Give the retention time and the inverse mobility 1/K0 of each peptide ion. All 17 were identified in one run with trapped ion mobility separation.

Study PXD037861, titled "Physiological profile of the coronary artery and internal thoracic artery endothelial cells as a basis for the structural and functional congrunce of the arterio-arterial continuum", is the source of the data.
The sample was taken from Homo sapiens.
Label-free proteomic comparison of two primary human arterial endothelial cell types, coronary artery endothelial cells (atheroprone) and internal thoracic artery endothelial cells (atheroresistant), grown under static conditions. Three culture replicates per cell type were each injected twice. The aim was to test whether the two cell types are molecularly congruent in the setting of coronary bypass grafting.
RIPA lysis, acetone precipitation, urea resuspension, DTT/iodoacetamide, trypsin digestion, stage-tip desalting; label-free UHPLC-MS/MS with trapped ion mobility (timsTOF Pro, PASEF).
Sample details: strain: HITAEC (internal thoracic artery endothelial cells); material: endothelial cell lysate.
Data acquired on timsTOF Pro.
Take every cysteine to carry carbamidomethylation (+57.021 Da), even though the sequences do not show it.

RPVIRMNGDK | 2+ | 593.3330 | 10.1 min | 0.931
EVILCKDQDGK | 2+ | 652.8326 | 9.8 min | 0.956
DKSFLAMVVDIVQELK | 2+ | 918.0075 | 47.5 min | 1.182
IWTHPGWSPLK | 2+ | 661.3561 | 24.1 min | 0.990
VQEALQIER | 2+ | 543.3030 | 22.7 min | 0.898
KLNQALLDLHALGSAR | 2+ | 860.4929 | 26.2 min | 1.143
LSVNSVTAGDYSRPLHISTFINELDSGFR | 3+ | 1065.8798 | 39.9 min | 1.159
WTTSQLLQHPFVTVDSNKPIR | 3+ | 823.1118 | 30.3 min | 1.063
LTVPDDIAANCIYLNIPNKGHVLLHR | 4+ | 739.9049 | 32.3 min | 0.992
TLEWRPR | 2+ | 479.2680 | 14.2 min | 0.858
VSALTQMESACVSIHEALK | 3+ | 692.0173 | 31.7 min | 0.984
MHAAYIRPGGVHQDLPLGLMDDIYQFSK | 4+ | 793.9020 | 37.4 min | 1.022
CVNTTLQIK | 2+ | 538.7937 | 15.6 min | 0.884
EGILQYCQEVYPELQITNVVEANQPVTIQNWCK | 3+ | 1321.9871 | 43.4 min | 1.225
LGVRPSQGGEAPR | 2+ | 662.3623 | 9.4 min | 0.981
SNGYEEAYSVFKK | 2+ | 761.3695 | 21.1 min | 1.069
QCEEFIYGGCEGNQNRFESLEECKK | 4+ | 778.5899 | 23.2 min | 1.000